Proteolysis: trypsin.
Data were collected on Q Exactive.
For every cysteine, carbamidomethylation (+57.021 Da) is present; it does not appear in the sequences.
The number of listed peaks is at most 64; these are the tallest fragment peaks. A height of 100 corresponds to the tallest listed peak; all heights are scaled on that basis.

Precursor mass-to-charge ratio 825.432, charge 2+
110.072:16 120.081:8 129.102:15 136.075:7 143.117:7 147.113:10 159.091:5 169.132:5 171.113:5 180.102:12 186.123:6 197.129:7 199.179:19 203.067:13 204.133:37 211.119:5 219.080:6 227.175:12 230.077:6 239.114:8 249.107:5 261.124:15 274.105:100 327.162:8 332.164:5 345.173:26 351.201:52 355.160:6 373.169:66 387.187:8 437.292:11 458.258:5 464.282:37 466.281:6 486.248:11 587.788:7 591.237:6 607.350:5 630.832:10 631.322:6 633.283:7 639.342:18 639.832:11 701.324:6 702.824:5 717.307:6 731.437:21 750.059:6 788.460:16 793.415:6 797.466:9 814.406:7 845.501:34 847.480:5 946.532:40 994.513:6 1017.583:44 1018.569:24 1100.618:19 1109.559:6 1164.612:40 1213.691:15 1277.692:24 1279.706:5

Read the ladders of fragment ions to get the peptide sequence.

The precursor ion (m/z 825.432, charge 2+) has a neutral mass of 1648.849 Da.

Starting from water plus a proton (19.018), the y series reads from the C-terminus:
y1 147.113: +128.095 = K
y2 204.133: +57.020 = G
y3 351.201: +147.068 = F
y4 464.282: +113.081 = L/I
y(n) 731.437: +267.155 = an unread stretch
y(n) 788.460: +57.023 = G
y(n) 845.501: +57.041 = G
y(n) 946.532: +101.031 = T
y(n) 1017.583: +71.051 = A
y(n) 1164.612: +147.029 = M(+15.99)
y(n) 1277.692: +113.080 = L/I
The whole peptide (MH+) lies 372.16 above the last y ion, matching a gap consistent with W + W

b series read N-terminus first; origin at a proton (1.007):
b2 203.067: +202.060 = a gap (could be A + M, or D + S, in either order)
b3 274.105: +71.038 = A
b4 373.169: +99.064 = V
b5 486.248: +113.079 = L/I
b6 633.283: +147.035 = M(+15.99)

Combined: <gap 202.060>AVLM[Oxidation]ATGG<gap 267.155>LFGK. These steps give only the mass of each gap. Any L could be I.

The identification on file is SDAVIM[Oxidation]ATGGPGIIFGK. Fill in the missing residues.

The gap of 202.060 is SD, calculated 202.059.
The gap of 267.155 is PGI, calculated 267.158.
The peptide's calculated mass is 1648.849 Da.

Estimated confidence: almost certain, 99%
Annotation:
| m/z | ion |
|---|---|
| 274.105 | b3 |
| 373.169 | b4 |
| 351.201 | y3 |
| 1017.583 | y11 |
| 1164.612 | y12 |
| 946.532 | y10 |
| 204.133 | y2 |
| 464.282 | y4 |
| 845.501 | y9 |
| 345.173 | a4 |
| 1277.692 | y13 |
| 731.437 | y7 |
| 199.179 | II-CO internal |
| 639.342 | y13²⁺ |
| 788.460 | y8 |
| 129.102 | y1-H2O |
| 1213.691 | y13-CH4SO |
| 261.124 | IM[Oxidation] internal |
| 203.067 | b2 |
| 227.175 | II internal |
| 486.248 | b5 |
| 147.113 | y1 |
| 630.832 | y13-NH3²⁺ |
| 120.081 | imm(F) |
| 143.117 | AV-CO internal |
| 633.283 | b6 |
| 186.123 | y2-H2O |
| 355.160 | b4-H2O |
| 219.080 | M[Oxidation]A internal |
| 171.113 | AV internal |
| 332.164 | IM[Oxidation]A internal |
| 458.258 | a5 |
| 607.350 | y13-CH4SO²⁺ |